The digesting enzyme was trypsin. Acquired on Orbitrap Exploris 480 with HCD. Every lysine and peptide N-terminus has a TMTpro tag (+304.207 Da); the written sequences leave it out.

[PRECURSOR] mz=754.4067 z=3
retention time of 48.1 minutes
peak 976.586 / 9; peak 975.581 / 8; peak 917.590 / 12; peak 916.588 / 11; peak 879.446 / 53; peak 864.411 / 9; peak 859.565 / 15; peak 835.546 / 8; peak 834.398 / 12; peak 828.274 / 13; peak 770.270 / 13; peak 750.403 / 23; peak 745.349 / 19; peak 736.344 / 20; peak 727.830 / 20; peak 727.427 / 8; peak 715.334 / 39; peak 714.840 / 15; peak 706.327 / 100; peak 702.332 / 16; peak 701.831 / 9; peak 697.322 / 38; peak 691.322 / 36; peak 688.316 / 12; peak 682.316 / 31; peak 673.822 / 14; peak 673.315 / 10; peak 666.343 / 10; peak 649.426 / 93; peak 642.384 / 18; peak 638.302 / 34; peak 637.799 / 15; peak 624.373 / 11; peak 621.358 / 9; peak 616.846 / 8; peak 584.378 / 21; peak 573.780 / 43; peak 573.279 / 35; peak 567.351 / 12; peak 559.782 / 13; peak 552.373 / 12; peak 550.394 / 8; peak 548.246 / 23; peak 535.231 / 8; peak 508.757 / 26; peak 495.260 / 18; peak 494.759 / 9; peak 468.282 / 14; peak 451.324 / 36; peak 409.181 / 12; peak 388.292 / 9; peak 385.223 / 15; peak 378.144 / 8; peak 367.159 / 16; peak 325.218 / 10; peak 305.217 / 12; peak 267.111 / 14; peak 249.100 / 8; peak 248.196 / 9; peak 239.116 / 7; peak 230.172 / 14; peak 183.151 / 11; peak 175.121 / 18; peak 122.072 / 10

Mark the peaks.
  451.324 y1 +K
  552.373 y2 +T
  649.426 y3 +P
  325.218 y3²⁺
  859.565 y5 +PL
  916.588 y6 +G
  621.358 b3 +SQT
  750.403 b4 +E
  879.446 b5 +E
  508.757 b6²⁺ +H
  573.279 b7²⁺ +E
  637.799 b8²⁺ +E
  673.315 b9²⁺ +A
  701.831 b10²⁺ +G
  305.217 intact tag
  573.780 b7²⁺ 13C
  673.822 b9²⁺ 13C
  917.590 y6 13C

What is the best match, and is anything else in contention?
SQTEEHEEAGPLPTK
Reliability: 99%

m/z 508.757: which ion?
m/z 508.757 is b6²⁺: the first 6 residues (SQTEEH), charge 2+.

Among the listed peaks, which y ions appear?
y1, y2, y3, y5 and y6.

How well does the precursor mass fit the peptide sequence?
The computed m/z is 754.4017; the error is therefore +6.6 ppm.